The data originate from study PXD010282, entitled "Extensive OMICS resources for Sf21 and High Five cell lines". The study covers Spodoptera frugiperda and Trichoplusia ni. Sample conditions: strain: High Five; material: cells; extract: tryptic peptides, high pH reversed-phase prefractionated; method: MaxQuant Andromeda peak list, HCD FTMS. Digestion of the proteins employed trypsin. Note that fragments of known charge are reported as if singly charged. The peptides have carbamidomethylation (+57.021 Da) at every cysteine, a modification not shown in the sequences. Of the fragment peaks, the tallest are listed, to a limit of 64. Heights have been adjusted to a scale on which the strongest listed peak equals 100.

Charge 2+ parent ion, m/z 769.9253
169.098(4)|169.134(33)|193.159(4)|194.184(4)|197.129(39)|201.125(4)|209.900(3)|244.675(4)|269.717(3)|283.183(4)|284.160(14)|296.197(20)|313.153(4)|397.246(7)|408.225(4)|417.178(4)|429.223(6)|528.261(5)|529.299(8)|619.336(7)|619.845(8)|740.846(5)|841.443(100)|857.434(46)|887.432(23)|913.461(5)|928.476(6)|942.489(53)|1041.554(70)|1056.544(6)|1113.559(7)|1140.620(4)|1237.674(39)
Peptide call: STIPVVTPQSPSTPK (confidence 90%)
Chemical formula: C68H115N17O23
Precursor mass error: +0.6 ppm
Bonds covered: 6 of 14
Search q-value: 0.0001
Protein: Uncharacterized protein LOC113502786 isoform X1 (LOC113502786, A0A7E5WHV9)
Location: 894-908
Observed mass: 1537.836 Da
Order taken from the database: S1-I3, P8-S10, P11-K15
Peaks accounted for: {"y5": 529.299, "y8": 841.443, "y9": 942.489, "y10": 1041.554, "y11": 1140.620, "y12": 1237.674, "y12^2+": 619.336, "b3-18": 284.160, "PV-28 internal": 169.134, "PV internal": 197.129, "PVV internal": 296.197, "PVVT internal": 397.246}